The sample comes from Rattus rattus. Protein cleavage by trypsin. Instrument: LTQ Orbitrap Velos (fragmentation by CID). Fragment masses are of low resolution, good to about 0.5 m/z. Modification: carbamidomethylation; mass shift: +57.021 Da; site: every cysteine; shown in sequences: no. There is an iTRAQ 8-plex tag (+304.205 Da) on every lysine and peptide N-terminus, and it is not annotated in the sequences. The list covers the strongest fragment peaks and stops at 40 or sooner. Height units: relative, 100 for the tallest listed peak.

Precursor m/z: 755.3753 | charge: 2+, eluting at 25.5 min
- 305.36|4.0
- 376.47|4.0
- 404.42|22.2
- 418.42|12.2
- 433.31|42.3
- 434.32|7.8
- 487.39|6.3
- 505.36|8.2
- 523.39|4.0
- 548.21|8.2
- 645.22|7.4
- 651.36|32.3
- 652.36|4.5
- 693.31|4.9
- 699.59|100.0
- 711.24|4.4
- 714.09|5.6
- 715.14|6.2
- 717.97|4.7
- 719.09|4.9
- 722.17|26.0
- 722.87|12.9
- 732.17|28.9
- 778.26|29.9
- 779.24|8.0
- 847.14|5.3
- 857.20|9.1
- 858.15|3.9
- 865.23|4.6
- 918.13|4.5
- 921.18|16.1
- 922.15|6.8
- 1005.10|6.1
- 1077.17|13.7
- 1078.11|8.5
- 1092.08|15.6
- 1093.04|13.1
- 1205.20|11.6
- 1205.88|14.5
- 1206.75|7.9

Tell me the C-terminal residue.
Arginine, written R.

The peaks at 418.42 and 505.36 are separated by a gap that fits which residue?
It works out to 86.94, which fits serine (S) (residue mass 87.03).

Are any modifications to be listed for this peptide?
None.

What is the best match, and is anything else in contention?
LSSADSPDSGNR (near certain)

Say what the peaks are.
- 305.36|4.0 [n/a]
- 376.47|4.0 [n/a]
- 404.42|22.2 [n/a]
- 418.42|12.2 [b1]
- 433.31|42.3 [y4]
- 434.32|7.8 [y4 13C]
- 487.39|6.3 [b2-18]
- 505.36|8.2 [b2]
- 523.39|4.0 [n/a]
- 548.21|8.2 [y5]
- 645.22|7.4 [n/a]
- 651.36|32.3 [n/a]
- 652.36|4.5 [n/a]
- 693.31|4.9 [n/a]
- 699.59|100.0 [n/a]
- 711.24|4.4 [n/a]
- 714.09|5.6 [n/a]
- 715.14|6.2 [y7-17]
- 717.97|4.7 [n/a]
- 719.09|4.9 [n/a]
- 722.17|26.0 [n/a]
- 722.87|12.9 [n/a]
- 732.17|28.9 [y7]
- 778.26|29.9 [b5]
- 779.24|8.0 [b5 13C]
- 847.14|5.3 [n/a]
- 857.20|9.1 [n/a]
- 858.15|3.9 [n/a]
- 865.23|4.6 [b6]
- 918.13|4.5 [y9]
- 921.18|16.1 [n/a]
- 922.15|6.8 [n/a]
- 1005.10|6.1 [n/a]
- 1077.17|13.7 [n/a]
- 1078.11|8.5 [n/a]
- 1092.08|15.6 [n/a]
- 1093.04|13.1 [n/a]
- 1205.20|11.6 [n/a]
- 1205.88|14.5 [n/a]
- 1206.75|7.9 [n/a]